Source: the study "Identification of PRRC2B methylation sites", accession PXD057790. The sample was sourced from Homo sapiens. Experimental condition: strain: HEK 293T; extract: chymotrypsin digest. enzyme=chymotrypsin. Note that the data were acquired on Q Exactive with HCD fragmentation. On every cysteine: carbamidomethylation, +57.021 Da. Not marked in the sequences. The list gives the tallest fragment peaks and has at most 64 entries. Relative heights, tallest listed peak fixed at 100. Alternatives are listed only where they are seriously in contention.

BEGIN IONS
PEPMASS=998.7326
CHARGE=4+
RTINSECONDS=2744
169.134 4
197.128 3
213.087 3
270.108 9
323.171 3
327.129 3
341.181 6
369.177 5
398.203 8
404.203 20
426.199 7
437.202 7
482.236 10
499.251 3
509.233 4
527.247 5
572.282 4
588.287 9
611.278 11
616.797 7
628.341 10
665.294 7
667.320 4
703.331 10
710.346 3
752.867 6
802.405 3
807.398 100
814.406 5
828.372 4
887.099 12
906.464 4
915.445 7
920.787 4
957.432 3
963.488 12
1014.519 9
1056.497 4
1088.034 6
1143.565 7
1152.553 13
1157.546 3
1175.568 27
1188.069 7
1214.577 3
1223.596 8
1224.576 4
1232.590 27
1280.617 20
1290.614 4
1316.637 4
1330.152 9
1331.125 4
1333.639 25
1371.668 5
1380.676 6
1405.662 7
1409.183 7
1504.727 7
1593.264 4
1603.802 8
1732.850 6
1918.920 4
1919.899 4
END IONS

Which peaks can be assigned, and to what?
- 807.398: y7
- 1175.568: y11
- 1232.590: y12
- 1333.639: y13
- 1280.617: b25^2+
- 404.203: y7^2+
- 1152.553: b22^2+
- 963.488: y9
- 887.099: b26^3+
- 611.278: y5
- 703.331: b13^2+
- 482.236: y4
- 628.341: b6
- 1014.519: b10
- 588.287: y11^2+
- 1330.152: b26^2+
- 270.108: int(GPD)
- 1603.802: b15
- 1223.596: b24^2+
- 616.797: y12^2+
- 1409.183: b28^2+
- 1405.662: b13
- 1143.565: b11
- 1188.069: b23^2+
- 1504.727: b14
- 915.445: b9
- 752.867: b14^2+
- 1732.850: b16
- 1380.676: b27^2+
- 1088.034: b21^2+
- 369.177: int(PDGV)
- 814.406: b8
- 1371.668: b27-H2O^2+
- 1918.920: b18
- 920.787: b27^3+
- 906.464: y8
- 667.320: y13^2+
- 169.134: int(VP-CO)
- 572.282: b11^2+
- 1593.264: b32^2+
- 499.251: b10-NH3^2+
- 802.405: b15^2+
- 327.129: int(GPDG)
- 1214.577: y12-H2O
- 197.128: int(VP)
- 213.087: int(PD)
- 710.346: y6
- 1157.546: y11-H2O

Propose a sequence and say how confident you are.
LRSVGDGETVEFDVVEGEKGAEAANVTGPDGVPVEGSRY, probability 0.99